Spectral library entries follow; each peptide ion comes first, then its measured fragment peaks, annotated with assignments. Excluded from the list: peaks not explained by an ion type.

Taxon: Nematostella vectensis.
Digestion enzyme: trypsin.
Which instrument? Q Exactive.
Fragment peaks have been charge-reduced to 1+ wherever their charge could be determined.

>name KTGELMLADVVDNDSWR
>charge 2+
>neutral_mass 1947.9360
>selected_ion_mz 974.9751
{1948.937, 100} "precursor"
{1820.845, 4} "y16"
{1719.794, 4} "y15"
{1533.735, 5} "y13"
{1501.724, 2} "b14"
{1420.651, 11} "y12"
{1289.611, 13} "y11"
{1272.646, 3} "b12"
{1176.527, 16} "y10"
{1157.624, 1} "b11"
{1105.489, 11} "y9"
{1058.552, 2} "b10"
{990.462, 9} "y8"
{959.487, 4} "b9"
{891.394, 7} "y7"
{844.461, 4} "b8"
{792.323, 5} "y6"
{773.424, 5} "b7"
{745.430, 1} "a7"
{677.299, 9} "y5"
{660.341, 5} "b6"
{642.324, 1} "b6-H2O"
{529.300, 4} "b5"
{511.289, 1} "b5-H2O"
{501.304, 2} "a5"
{448.230, 8} "y3"
{431.196, 1} "internal GELM"
{416.214, 2} "b4"
{401.202, 3} "internal TGEL"
{398.202, 1} "b4-H2O"
{300.154, 2} "internal GEL"
{288.119, 3} "internal TGE"
{230.149, 1} "b2"
{175.119, 2} "y1"
END
Conf.: 0.99

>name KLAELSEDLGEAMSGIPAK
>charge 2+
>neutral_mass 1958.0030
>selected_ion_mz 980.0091
{1717.835, 10} "y17"
{1644.820, 42} "b16"
{1531.722, 6} "b15"
{1517.757, 10} "y15"
{1404.661, 13} "y14"
{1317.634, 9} "y13"
{1256.647, 10} "b12"
{1188.594, 8} "y12"
{999.536, 11} "b9"
{960.482, 16} "y10"
{886.451, 13} "b8"
{774.418, 7} "y8"
{572.345, 7} "y6"
{555.354, 11} "b5"
{485.308, 5} "y5"
{442.265, 5} "b4"
{315.203, 100} "y3"
{218.150, 9} "y2"
{147.113, 20} "y1"
END
Conf.: 0.99

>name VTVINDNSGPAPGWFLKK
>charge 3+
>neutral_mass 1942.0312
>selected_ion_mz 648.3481
{1742.919, 32} "y16"
{1626.816, 17} "y15-NH3"
{1530.769, 55} "y14"
{1513.744, 11} "y14-NH3"
{1416.738, 10} "y13"
{1301.702, 12} "y12"
{1187.651, 11} "y11"
{1100.621, 27} "y10"
{1043.602, 28} "y9"
{875.513, 100} "y7"
{822.430, 53} "y15++"
{729.410, 6} "internal PGWFLK"
{601.312, 10} "internal PGWFL"
{535.357, 8} "y4"
{488.233, 7} "internal PGWF"
{282.181, 34} "b3-H2O"
{230.077, 8} "internal ND"
{213.160, 9} "internal VI"
{201.123, 54} "b2"
{185.165, 22} "internal VI-CO"
{183.113, 29} "b2-H2O"
{173.129, 60} "a2"
{159.091, 16} "Imm-W"
{147.113, 23} "y1"
END
Conf.: 0.99

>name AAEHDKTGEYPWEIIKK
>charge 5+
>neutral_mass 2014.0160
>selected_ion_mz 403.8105
{1102.484, 9} "b10"
{1074.486, 24} "a10"
{939.412, 18} "b9"
{921.404, 11} "b9-H2O"
{913.550, 100} "y7"
{911.425, 17} "a9"
{816.498, 31} "y6"
{799.468, 7} "y6-NH3"
{630.418, 36} "y5"
{612.407, 8} "y5-H2O"
{526.264, 14} "internal PWEI"
{524.210, 7} "b5"
{501.376, 34} "y4"
{429.215, 16} "internal WEI"
{413.182, 22} "internal PWE"
{388.291, 21} "y3"
{275.208, 28} "y2"
{257.197, 7} "y2-H2O"
{159.091, 37} "Imm-W"
{147.113, 50} "y1"
{143.081, 12} "b2"
END
Conf.: 0.99

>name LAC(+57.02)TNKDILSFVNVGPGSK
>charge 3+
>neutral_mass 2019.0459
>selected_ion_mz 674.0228
{1116.576, 10} "b10"
{1104.598, 10} "y11"
{1098.557, 23} "b10-H2O"
{1029.535, 11} "b9"
{991.518, 76} "y10"
{916.457, 74} "b8"
{904.486, 38} "y9"
{888.457, 9} "a8"
{803.369, 58} "b7"
{757.420, 65} "y8"
{658.352, 87} "y7"
{641.323, 13} "y7-NH3"
{544.309, 37} "y6"
{445.241, 100} "y5"
{388.219, 42} "y4"
{345.156, 9} "b3"
{235.108, 21} "internal SF"
{214.119, 10} "y5-H2O++"
{207.113, 22} "internal SF-CO"
{201.123, 9} "internal LS"
{185.129, 14} "b2"
{157.134, 17} "a2"
{147.113, 10} "y1"
END
Conf.: 0.99